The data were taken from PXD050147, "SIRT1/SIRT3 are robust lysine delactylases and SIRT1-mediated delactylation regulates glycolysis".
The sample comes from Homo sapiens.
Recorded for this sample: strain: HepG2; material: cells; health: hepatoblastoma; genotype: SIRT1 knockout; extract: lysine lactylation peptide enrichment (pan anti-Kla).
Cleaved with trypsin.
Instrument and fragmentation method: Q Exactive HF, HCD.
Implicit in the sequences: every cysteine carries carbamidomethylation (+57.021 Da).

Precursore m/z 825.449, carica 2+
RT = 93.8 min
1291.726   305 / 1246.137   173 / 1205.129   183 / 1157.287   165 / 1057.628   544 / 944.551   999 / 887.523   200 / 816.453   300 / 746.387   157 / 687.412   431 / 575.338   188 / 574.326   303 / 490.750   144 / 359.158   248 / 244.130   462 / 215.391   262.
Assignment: KDDSFLGK(lac)LGGTLAR (likely)
Precursor neutral mass: 1648.883 Da
Annotated peaks: y6 574.326 | y7 687.412 | y8 887.523 | y9 944.551 | y10 1057.628 | y12 1291.726 | b2 244.130 | b3 359.158